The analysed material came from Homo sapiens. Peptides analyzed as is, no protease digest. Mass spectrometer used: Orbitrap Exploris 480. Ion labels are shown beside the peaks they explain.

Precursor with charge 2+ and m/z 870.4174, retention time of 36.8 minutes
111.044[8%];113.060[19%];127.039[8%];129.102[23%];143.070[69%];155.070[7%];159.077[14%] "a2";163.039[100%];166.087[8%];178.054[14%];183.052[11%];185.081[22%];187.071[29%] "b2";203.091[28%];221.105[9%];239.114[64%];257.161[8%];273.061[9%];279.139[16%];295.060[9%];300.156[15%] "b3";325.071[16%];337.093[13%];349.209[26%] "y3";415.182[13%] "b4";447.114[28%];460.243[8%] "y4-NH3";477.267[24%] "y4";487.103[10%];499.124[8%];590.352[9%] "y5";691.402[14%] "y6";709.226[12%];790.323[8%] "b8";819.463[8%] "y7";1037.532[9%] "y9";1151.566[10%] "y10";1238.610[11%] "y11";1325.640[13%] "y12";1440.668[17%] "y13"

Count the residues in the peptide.
16 amino acid residues.

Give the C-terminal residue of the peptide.
Threonine [T].

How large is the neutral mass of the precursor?
Multiplying (m/z − 1.00728) by 2 gives a neutral mass of 1738.820 Da.

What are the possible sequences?
DALDSSNSMQTIQKTT 0.90

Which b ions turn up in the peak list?
b2, b3, b4 and b8.